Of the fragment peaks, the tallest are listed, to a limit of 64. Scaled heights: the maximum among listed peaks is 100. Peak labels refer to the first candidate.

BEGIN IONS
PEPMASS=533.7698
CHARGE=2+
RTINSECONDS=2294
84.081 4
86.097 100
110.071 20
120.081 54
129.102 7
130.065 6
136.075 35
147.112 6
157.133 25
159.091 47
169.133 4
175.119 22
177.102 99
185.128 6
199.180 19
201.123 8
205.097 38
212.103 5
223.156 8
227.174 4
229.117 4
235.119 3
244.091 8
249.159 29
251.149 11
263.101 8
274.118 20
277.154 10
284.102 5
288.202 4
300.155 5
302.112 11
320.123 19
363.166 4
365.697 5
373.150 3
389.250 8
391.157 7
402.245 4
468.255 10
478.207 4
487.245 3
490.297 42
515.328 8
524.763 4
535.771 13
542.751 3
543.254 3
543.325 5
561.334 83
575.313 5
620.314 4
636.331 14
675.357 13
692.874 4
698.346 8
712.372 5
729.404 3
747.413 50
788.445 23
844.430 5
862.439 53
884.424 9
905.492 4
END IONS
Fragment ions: {"175.119": "y1 +R", "288.202": "y2 +I", "389.250": "y3 +T", "490.297": "y4 +T", "561.334": "y5 +A", "747.413": "y6 +W", "862.439": "y7 +D", "205.097": "b2 +GF", "320.123": "b3 +D", "543.325": "y5-H2O", "729.404": "y6-H2O", "365.697": "y6-NH3 2+", "844.430": "y7-H2O", "302.112": "b3-H2O", "177.102": "a2", "524.763": "p-H2O 2+", "263.101": "internal FD", "373.150": "internal DWA", "86.097": "immonium L/I", "120.081": "immonium F", "159.091": "immonium W"}
Candidate: GFDWATTIR, secure, 99%
Modifications: none
Elemental formula: C49H71N13O14
Calculated mass: 1065.5243 Da
Precursor error: +0.7 ppm
Intensity explained: 62%
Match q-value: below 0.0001
Species: Nezara viridula
Stretches of unproven order: G1-F2

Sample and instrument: Origin (species): Nezara viridula. Sample conditions: material: salivary glands; sex and stage: mature female; extract: soluble protein extract, trypsin digest. Digested with trypsin. Instrument used: Q Exactive Plus.